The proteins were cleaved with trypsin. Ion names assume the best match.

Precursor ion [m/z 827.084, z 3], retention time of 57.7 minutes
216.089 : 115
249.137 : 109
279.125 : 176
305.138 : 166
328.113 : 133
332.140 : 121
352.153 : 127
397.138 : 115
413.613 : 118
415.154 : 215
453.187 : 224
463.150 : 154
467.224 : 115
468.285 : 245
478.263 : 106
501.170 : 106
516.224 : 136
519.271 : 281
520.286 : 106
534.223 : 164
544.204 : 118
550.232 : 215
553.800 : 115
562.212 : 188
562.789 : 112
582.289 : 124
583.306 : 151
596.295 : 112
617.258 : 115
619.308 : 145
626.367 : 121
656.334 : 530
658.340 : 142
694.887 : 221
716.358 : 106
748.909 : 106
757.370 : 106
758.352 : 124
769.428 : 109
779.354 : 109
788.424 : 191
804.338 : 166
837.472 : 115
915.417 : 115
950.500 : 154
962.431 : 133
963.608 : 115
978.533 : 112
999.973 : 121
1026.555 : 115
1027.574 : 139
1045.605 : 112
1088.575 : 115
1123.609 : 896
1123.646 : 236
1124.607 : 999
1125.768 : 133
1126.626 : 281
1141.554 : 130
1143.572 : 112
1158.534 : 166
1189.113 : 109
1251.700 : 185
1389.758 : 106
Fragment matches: {"1124.607": "y10 13C", "1123.609": "y10", "656.334": "y5", "519.271": "y4", "468.285": "int. PASVL", "453.187": "int. EWH", "694.887": "y12++", "1251.700": "y11", "328.113": "int. PDD", "553.800": "y10-NH3++", "1026.555": "y9", "478.263": "y8++"}
First choice: TPDDSFLEWHKPASVLHNMVR (fairly high, 90%)
Molecular formula: C111H167N31O32S
Intensity explained: 36%
Bond coverage: 7 of 20
Observed mass: 2478.230 Da
Residues the ladder does not order: T1-W9, S14-L16, N18-R21